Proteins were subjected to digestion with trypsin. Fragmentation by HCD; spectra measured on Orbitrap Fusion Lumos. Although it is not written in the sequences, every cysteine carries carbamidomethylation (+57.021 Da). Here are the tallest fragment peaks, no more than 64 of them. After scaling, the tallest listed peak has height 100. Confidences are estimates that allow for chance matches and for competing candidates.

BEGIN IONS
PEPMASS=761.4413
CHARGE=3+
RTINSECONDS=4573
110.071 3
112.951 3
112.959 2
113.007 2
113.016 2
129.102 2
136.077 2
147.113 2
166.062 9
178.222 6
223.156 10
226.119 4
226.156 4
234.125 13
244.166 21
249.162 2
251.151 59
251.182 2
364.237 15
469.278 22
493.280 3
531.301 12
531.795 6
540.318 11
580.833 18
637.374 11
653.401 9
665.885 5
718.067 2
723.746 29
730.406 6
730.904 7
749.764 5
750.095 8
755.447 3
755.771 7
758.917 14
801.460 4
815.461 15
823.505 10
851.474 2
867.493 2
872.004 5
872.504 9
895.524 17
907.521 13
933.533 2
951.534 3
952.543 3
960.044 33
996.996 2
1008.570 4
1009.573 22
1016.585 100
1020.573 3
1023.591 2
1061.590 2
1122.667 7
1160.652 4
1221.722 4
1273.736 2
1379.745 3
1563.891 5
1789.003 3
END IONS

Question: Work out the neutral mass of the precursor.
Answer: The calculation (m/z − 1.00728) × 3 returns 2281.302 Da.

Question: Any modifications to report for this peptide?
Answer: None to report.

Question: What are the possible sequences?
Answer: LHLEGNRLQVLGEGLLAPQPK [0.99]

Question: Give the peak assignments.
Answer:
* 147.11 = y1
* 244.17 = y2
* 469.28 = y4
* 540.32 = y5
* 653.40 = y6
* 823.51 = y8
* 952.54 = y9
* 1009.57 = y10
* 1122.67 = y11
* 1221.72 = y12
* 895.52 = y17^2
* 960.04 = y18^2
* 1016.59 = y19^2
* 723.75 = y20^3
* 251.15 = b2
* 364.24 = b3
* 493.28 = b4
* 933.53 = b8
* 1061.59 = b9
* 531.30 = b9^2
* 1160.65 = b10
* 580.83 = b10^2
* 1273.74 = b11
* 637.37 = b11^2
* 665.89 = b12^2
* 730.41 = b13^2
* 758.92 = b14^2
* 815.46 = b15^2
* 872.00 = b16^2
* 907.52 = b17^2
* 129.10 = y1-H2O
* 226.16 = y2-H2O
* 951.53 = y18-NH3^2
* 223.16 = a2
* 755.77 = precursor-NH3^3
* 226.12 = internal-PQ
* 110.07 = H immonium
* 730.90 = b13^2 M+1
* 872.50 = b16^2 M+1